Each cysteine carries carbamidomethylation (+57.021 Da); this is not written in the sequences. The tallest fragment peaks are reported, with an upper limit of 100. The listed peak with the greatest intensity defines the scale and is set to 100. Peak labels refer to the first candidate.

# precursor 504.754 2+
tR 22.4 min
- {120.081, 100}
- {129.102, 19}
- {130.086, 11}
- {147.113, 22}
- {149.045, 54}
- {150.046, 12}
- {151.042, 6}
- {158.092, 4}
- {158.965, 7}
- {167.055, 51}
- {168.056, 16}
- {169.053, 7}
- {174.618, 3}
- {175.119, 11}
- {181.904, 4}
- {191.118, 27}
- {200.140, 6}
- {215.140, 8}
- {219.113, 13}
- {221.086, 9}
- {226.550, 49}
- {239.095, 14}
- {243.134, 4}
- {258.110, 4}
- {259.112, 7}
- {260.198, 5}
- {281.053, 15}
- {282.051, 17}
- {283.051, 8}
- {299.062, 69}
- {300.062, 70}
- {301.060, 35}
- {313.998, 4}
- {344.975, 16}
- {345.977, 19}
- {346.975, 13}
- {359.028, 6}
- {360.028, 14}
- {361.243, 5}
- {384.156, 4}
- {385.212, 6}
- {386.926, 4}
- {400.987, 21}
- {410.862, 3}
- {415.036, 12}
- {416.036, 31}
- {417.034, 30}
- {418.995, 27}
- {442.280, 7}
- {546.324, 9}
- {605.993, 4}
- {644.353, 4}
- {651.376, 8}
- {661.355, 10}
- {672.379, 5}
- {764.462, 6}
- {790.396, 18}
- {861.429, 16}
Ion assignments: 120.081 (immonium F), 129.102 (y1-H2O), 130.086 (y1-NH3), 147.113 (y1), 191.118 (a2), 219.113 (b2), 260.198 (y2), 361.243 (y3), 546.324 (y5), 661.355 (y6), 790.396 (y7), 861.429 (y8)
Putative peptide: FAEDGQTLK
Estimated confidence: 0.99
Could also be: none close
Modified residues: none | Molecular formula: C44H69N11O16 | Bonds covered: 7 of 8 | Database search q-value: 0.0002 | Source protein: Transaldolase (FOMPIDRAFT_1025945, S8F8Q4) | Residues: 309-317 | Neutral mass: 1007.493 Da | Residues whose order the peaks leave open: G5-Q6

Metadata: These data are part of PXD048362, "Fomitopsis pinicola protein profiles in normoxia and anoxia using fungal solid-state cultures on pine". The analysed material came from Fomitopsis pinicola. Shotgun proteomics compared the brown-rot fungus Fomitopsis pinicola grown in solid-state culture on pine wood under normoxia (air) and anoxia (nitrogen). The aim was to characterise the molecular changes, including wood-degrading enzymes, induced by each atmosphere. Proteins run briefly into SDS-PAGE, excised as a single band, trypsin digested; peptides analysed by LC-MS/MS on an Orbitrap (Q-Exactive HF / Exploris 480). Proteolysis: trypsin. The mass spectrometer used for acquisition was Orbitrap Exploris 480.